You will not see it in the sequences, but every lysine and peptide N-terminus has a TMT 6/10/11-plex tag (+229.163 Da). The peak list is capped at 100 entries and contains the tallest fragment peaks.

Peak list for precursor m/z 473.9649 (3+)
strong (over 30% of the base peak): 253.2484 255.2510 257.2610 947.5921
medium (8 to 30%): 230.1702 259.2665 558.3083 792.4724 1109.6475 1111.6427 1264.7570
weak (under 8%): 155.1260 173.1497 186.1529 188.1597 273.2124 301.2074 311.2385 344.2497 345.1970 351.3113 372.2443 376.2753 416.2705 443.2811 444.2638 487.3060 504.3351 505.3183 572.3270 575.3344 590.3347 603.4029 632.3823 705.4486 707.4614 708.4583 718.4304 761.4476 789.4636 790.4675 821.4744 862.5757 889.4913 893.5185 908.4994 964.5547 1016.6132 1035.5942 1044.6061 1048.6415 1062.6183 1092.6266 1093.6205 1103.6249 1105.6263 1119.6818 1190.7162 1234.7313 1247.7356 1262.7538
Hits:
1. AAADKEK (0.90)
Mods: only the fixed ones
Calculated mass: 1418.8702 Da
Share of listed intensity explained: 17%
Precursor neutral mass: 1418.873 Da
Order taken from the database: none
Interpreted peaks: y_1 376.2753, y_2 505.3183, y_3 862.5757, y_5 1048.6415, y_6 1119.6818, b_1 301.2074, b_2 372.2443, b_3 443.2811, b_4 558.3083, b_6 1044.6061, y_2-H2O 487.3060, a_1 273.2124, a_2 344.2497, a_6 1016.6132, intact tag 230.1702

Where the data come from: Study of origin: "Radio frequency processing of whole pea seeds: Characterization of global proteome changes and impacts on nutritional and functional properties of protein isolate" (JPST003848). The sample was obtained from Lathyrus oleraceus subsp. oleraceus. Conditions of this sample: material: seed protein isolate. Proteolytic enzyme: trypsin. The instrument was Q Exactive.